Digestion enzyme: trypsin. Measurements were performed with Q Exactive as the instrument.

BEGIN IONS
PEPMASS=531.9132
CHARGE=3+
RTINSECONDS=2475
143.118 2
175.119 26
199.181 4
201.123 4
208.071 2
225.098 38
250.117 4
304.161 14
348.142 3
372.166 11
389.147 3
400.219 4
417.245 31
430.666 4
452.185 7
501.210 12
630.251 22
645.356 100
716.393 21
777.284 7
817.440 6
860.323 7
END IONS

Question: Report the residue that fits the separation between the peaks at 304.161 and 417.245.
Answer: The distance between the peaks is 113.084, which fits the residue mass of leucine or isoleucine (L/I), 113.084.

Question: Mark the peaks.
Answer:
- y1, 175.119
- y2, 304.161
- y3, 417.245
- y5, 645.356
- y6, 716.393
- y7, 817.440
- b2, 225.098
- b3, 372.166
- b4, 501.210
- b5, 630.251
- b6, 777.284
- b6++, 389.147
- y3-NH3, 400.219
- b7-H2O, 860.323
- b7-H2O++, 430.666

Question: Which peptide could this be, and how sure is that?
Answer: SHFEEM(+15.99)TADLLER
Reliability: firm
Runners-up: none found